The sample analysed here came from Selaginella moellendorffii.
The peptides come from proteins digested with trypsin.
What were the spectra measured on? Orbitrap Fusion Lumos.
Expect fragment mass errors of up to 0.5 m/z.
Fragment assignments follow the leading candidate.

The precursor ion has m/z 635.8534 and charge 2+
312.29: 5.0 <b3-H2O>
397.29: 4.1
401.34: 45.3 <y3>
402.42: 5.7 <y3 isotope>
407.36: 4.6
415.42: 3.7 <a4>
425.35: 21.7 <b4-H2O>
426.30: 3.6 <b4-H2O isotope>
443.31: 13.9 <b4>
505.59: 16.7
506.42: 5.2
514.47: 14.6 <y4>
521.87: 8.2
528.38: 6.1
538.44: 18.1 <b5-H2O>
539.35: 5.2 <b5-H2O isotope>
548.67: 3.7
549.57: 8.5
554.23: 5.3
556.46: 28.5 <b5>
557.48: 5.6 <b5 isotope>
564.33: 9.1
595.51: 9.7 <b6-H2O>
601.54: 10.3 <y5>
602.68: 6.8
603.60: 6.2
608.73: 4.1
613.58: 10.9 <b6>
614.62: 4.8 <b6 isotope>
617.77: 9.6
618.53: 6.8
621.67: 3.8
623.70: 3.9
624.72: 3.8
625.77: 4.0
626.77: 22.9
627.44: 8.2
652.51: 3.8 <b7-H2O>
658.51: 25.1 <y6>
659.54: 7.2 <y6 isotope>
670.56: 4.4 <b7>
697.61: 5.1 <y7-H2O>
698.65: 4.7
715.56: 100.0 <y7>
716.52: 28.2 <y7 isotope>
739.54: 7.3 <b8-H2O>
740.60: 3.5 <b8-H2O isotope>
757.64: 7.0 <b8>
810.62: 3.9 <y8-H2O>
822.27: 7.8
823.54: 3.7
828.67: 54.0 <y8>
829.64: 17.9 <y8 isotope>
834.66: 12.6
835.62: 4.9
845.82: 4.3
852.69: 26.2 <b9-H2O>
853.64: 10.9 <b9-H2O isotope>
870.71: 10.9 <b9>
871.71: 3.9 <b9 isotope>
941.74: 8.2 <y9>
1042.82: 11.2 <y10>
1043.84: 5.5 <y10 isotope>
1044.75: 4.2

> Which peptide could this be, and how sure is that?
  EVTIIGGSIPER (prob. 99%)

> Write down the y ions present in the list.
y3, y4, y5, y6, y7, y8, y9 and y10.